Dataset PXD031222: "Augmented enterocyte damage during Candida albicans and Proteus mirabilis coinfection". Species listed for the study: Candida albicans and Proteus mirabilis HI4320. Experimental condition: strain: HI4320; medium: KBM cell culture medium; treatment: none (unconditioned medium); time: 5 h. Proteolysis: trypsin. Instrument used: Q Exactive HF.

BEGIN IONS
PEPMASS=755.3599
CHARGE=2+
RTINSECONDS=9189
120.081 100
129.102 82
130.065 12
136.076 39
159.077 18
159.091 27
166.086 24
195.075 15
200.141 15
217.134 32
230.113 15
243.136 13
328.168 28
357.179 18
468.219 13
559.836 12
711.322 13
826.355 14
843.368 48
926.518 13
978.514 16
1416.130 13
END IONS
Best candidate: KNDQGWNPFTGVF (0.60)
Observed mass: 1508.705 Da
Assignments: F immonium at 120.081 | TG internal at 159.077 | W immonium at 159.091 | y1 at 166.086 | b4-18 at 468.219 | b6-18 at 711.322 | b7-17 at 826.355 | b7 at 843.368